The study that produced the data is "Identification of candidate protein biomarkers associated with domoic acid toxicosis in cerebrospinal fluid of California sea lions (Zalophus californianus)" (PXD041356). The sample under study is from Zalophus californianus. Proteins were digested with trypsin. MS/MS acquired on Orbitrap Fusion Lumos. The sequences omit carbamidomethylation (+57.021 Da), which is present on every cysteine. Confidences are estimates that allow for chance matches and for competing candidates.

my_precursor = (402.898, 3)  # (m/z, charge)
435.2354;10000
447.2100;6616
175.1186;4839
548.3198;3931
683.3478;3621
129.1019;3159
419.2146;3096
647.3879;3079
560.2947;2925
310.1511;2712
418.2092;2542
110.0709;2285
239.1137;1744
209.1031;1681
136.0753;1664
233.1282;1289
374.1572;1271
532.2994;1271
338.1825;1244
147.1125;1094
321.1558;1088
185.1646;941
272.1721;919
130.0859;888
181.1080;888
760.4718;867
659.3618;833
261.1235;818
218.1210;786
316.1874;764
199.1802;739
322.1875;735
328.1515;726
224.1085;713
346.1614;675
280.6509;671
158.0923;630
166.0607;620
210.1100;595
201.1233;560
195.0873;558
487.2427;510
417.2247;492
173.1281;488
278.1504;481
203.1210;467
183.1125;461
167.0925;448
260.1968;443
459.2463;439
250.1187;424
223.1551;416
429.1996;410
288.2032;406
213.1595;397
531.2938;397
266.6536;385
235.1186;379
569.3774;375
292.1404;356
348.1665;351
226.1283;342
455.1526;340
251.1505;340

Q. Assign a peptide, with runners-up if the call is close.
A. THAHIVIPYR
P(correct): 99%

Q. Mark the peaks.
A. 175.1186 = y1 | 338.1825 = y2 | 435.2354 = y3 | 218.1210 = y3++ | 548.3198 = y4 | 647.3879 = y5 | 760.4718 = y6 | 239.1137 = b2 | 310.1511 = b3 | 447.2100 = b4 | 224.1085 = b4++ | 560.2947 = b5 | 280.6509 = b5++ | 659.3618 = b6 | 158.0923 = y1-NH3 | 321.1558 = y2-NH3 | 417.2247 = y3-H2O | 418.2092 = y3-NH3 | 531.2938 = y4-NH3 | 292.1404 = b3-H2O | 429.1996 = b4-H2O | 419.2146 = a4 | 532.2994 = a5 | 181.1080 = int HA-CO | 185.1646 = int IV-CO | 209.1031 = int HA | 213.1595 = int IV | 223.1551 = int HI-CO | 233.1282 = int PY-CO | 251.1505 = int HI | 261.1235 = int PY | 322.1875 = int AHI | 346.1614 = int HAH | 459.2463 = int HAHI | 110.0709 = imm H | 136.0753 = imm Y

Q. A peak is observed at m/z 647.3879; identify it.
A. m/z 647.3879 is y5: the last 5 residues (VIPYR), charge 1+.